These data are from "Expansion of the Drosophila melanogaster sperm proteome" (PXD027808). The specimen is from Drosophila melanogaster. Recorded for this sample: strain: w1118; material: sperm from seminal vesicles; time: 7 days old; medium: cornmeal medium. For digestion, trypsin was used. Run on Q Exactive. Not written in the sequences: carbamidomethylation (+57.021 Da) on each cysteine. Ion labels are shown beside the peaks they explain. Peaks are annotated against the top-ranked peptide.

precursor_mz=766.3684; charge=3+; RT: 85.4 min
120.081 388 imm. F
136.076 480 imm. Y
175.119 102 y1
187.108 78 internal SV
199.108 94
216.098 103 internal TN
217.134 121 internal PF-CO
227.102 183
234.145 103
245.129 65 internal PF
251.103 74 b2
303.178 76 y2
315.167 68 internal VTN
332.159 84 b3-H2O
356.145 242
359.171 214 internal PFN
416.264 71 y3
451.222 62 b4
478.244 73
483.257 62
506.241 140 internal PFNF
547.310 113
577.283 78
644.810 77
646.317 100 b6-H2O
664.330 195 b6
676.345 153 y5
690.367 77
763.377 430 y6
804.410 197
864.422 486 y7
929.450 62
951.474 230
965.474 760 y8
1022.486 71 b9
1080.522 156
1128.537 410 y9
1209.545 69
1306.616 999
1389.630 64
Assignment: YSVTNVPFNFYTTSEMLQR
Confidence: confident, 99%
Modifications: none
Mass error: -0.0 ppm
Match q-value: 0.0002
Precursor neutral mass: 2296.083 Da
Residues the ladder does not order: Y1-S2, V3-T4, N5-V6, P7-N9, E15-M16